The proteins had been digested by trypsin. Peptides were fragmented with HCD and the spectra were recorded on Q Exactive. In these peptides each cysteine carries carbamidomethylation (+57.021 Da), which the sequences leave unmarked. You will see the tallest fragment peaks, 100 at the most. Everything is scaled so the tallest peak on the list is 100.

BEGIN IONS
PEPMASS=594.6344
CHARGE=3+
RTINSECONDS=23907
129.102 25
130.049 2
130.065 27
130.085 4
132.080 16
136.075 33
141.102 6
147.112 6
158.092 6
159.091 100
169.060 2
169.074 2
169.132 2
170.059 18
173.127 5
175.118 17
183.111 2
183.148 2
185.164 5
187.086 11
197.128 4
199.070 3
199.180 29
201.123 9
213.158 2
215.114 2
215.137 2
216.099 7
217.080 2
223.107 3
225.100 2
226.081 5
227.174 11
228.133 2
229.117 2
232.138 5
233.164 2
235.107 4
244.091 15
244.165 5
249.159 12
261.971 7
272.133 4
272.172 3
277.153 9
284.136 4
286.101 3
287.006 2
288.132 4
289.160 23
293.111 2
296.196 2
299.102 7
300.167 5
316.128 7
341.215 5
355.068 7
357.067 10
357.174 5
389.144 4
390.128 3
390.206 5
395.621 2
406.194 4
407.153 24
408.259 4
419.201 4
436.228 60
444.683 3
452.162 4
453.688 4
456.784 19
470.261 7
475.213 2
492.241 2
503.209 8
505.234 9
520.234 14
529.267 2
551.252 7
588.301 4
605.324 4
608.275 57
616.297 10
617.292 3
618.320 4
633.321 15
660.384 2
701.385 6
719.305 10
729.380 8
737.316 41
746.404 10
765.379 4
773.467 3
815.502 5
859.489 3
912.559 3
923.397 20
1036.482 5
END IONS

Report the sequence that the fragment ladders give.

The precursor at m/z 594.6344, charge 3+, has a neutral mass of 1780.881 Da.

y series, read from the C-terminus, starting from water plus a proton (19.018):
y1 175.118: +156.100 = R
y2 232.138: +57.020 = G
y3 289.160: +57.022 = G
y4 436.228: +147.068 = F
y5 551.252: +115.024 = D
y6 608.275: +57.023 = G
y7 737.316: +129.041 = E
y8 923.397: +186.081 = W
y9 1036.482: +113.085 = L/I
Gap between the last y ion and the whole peptide (MH+): 745.41 = residues left unassigned

b series, reading in from the N-terminus, initial value a proton (1.007):
b2 227.174: +226.167 = possibly L/I + L/I
b3 341.215: +114.041 = N
b4 470.261: +129.046 = E
b5 633.321: +163.060 = Y
b6 746.404: +113.083 = L/I
b7 859.489: +113.085 = L/I

Sequence with mass gaps: <gap 226.167>NEYLLWEGDFGGR. L is written for L/I.

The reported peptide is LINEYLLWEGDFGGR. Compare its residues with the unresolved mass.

- LI: calculated 226.168, observed 226.167
Calculated mass 1780.878 Da; observed 1780.881 Da.

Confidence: 99%
Peak assignments: 175.118 y1; 232.138 y2; 289.160 y3; 436.228 y4; 551.252 y5; 608.275 y6; 737.316 y7; 923.397 y8; 1036.482 y9; 227.174 b2; 341.215 b3; 470.261 b4; 633.321 b5; 746.404 b6; 859.489 b7; 158.092 y1-NH3; 215.114 y2-NH3; 272.133 y3-NH3; 419.201 y4-NH3; 719.305 y7-H2O; 453.688 y8-NH3(2+); 616.297 b5-NH3; 729.380 b6-NH3; 199.180 a2; 605.324 a5; 216.099 int NE-CO; 226.081 int NE-H2O; 228.133 int IN; 244.091 int NE; 249.159 int YL-CO; 272.172 int LW-CO; 277.153 int YL; 288.132 int WE-CO; 293.111 int EY; 300.167 int LW; 316.128 int WE; 357.174 int INE; 389.144 int NEY-H2O; 406.194 int EYL; 407.153 int NEY; 520.234 int INEY; 136.075 Imm-Y; 159.091 Imm-W